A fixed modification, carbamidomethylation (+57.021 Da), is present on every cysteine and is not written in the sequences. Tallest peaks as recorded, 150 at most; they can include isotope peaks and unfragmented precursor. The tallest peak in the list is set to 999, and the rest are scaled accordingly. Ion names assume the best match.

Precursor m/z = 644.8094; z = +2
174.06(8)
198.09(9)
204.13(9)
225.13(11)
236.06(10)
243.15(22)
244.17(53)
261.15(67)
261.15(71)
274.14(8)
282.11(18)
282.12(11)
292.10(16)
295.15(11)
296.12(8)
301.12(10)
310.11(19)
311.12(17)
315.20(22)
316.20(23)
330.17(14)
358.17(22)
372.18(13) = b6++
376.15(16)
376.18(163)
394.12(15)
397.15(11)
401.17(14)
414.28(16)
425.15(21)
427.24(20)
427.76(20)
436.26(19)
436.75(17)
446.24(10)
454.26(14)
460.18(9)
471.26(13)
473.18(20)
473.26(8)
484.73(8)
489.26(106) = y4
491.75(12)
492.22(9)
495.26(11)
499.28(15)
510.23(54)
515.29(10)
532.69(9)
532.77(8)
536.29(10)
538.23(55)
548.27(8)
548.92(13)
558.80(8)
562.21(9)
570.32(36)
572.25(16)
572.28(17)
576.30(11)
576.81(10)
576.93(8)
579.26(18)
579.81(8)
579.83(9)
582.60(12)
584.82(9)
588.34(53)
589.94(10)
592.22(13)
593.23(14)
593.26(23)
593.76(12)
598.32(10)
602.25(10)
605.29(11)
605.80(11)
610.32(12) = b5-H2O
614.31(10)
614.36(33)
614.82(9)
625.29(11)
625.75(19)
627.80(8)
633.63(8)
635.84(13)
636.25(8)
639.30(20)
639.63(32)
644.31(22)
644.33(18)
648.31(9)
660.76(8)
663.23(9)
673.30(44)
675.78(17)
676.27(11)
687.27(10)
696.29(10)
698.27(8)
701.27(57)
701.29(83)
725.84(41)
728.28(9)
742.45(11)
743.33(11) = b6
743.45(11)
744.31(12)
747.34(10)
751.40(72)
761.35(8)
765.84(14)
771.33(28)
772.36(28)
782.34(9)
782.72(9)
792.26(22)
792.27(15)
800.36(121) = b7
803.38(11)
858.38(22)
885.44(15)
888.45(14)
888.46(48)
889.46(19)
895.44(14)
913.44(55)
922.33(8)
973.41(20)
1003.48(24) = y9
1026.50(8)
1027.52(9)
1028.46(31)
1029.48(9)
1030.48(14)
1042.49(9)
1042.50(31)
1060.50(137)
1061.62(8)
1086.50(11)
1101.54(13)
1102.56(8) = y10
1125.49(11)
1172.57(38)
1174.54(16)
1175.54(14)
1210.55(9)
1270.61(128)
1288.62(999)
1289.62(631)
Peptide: WVEGRDGAGWR [65%]
Observed mass: 1287.604 Da

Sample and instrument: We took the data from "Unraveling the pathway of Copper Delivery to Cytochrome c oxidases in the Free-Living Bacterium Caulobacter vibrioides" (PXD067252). The sample is from Caulobacter vibrioides NA1000. Conditions of this sample: strain: NA1000; material: whole cells. Protein digestion was performed with trypsin. Acquired on timsTOF Pro.